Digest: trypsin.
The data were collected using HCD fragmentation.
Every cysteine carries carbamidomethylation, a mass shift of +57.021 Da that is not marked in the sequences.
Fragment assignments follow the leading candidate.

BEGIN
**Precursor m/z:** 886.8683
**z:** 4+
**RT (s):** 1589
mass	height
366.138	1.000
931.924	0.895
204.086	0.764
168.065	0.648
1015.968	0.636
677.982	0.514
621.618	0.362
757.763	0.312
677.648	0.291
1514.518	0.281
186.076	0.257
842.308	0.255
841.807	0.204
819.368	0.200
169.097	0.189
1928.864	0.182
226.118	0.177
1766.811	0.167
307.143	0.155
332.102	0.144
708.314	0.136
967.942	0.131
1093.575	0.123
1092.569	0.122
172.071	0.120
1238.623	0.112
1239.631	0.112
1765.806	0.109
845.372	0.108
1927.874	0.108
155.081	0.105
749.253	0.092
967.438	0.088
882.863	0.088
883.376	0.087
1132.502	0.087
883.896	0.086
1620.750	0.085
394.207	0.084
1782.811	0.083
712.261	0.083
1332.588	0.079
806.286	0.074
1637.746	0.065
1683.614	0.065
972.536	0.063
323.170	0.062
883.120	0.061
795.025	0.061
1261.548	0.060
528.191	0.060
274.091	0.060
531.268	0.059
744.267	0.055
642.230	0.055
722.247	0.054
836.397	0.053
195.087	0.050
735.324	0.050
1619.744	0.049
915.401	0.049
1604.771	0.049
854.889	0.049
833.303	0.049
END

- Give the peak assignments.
  - y18(2+), 931.924
- y20(2+), 1015.968
- y20(3+) 13C, 677.982
- y18(3+), 621.618
- b13(2+), 757.763
- y20(3+), 677.648
- b13, 1514.518
- b15(2+) 13C, 842.308
- b15(2+), 841.807
- y15(2+), 819.368
- internal AP, 169.097
- internal APG, 226.118
- y2, 307.143
- b3, 332.102
- y6, 708.314
- y19(2+) 13C, 967.942
- b2, 172.071
- y7, 845.372
- internal PG, 155.081
- b13-NH3(2+), 749.253
- y19(2+), 967.438
- y10, 1132.502
- internal PAPGA, 394.207
- y12, 1332.588
- b14(2+), 806.286
- internal PAPG, 323.170
- y11, 1261.548
- internal FCYG, 528.191
- internal PGAPAH, 531.268
- b11(2+), 642.230
- b12(2+), 722.247
- internal GH, 195.087
- y13(2+), 735.324
- y16(2+), 854.889

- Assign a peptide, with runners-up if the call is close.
  GNCFCYGHASECAPAPGAPAHAEGMVHGACICK, probability 99%

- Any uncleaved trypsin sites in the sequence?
  The peptide contains none.